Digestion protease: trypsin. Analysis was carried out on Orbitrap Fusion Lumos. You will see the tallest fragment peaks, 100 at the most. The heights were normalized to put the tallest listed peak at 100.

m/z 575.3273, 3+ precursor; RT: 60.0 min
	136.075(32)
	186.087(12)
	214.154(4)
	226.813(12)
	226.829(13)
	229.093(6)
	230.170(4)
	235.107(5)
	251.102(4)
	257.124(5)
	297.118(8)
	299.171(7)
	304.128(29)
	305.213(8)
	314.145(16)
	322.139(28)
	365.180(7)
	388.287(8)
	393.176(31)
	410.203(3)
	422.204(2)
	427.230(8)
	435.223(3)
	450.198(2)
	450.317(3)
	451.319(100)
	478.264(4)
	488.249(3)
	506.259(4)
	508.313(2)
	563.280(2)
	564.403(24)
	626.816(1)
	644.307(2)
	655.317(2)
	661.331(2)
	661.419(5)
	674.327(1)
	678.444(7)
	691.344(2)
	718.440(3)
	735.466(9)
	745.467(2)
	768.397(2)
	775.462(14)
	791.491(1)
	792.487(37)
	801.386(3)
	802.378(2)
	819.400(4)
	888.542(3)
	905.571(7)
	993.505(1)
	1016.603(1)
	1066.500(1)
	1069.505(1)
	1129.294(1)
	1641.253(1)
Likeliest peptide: ASYAIGQQIGGNLK(+304.21)
Conf.: secure, 99%
Modified residues: a TMTpro tag on K14 | Chemical formula: C70[13C]7H127N19[15N]2O23 | Precursor error: +0.7 ppm | Explained intensity: 84% | Cleavages seen: 11 of 13 | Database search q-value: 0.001 | Protein's organism: Bdellovibrio bacteriovorus | Residues the ladder does not order: A1-Y3
Fragment matches: immonium Y (136.08) | int GQ (186.09) | int GGN (229.09) | int YA (235.11) | int SY (251.10) | int QQ (257.12) | int IGQ (299.17) | b3-18 (304.13) | tag ion (305.21) | int GQQ (314.15) | b3 (322.14) | a4 (365.18) | b4 (393.18) | int IGQQ (427.23) | int SYAI (435.22) | y1 (451.32) | a5 (478.26) | b5-18 (488.25) | b5 (506.26) | b6 (563.28) | y2 (564.40) | y3-17 (661.42) | y3 (678.44) | b7 (691.34) | y4-17 (718.44) | y4 (735.47) | y5-17 (775.46) | y5 (792.49) | b8-18 (801.39) | b8-17 (802.38) | b8 (819.40) | y6-17 (888.54) | y6 (905.57) | y7-17 (1016.60)